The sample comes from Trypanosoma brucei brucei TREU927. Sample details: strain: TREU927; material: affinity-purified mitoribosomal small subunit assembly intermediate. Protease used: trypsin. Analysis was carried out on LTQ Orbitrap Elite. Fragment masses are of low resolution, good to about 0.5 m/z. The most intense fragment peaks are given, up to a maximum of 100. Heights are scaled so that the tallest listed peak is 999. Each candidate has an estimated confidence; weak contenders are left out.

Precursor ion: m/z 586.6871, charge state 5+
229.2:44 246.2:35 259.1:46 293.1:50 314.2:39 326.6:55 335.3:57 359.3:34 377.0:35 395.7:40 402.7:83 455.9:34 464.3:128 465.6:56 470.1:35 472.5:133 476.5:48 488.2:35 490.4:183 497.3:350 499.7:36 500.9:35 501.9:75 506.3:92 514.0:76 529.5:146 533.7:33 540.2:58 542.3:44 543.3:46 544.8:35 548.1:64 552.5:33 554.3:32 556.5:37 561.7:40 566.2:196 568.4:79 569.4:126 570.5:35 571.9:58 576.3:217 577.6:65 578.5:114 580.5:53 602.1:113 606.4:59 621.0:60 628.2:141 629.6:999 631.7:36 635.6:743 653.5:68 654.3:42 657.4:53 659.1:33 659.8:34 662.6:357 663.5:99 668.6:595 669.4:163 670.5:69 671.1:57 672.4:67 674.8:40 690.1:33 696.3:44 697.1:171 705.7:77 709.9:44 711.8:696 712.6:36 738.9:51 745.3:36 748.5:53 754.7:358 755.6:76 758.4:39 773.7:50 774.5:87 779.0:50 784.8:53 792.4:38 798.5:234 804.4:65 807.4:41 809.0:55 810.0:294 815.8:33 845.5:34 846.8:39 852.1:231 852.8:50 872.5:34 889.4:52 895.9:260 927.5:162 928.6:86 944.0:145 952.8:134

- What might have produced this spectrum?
  YSHYLKPPTERDFPATVEEYEMVK 99%

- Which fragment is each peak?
    246.2 y2
  506.3 y4
  798.5 y6
  927.5 y7
  464.3 y7(2+)
  792.4 b6
  952.8 b16(2+)
  635.6 b16(3+)
  668.6 b17(3+)
  711.8 b18(3+)
  754.7 b19(3+)
  852.1 b21(3+)
  774.5 b6-18
  928.6 y7+i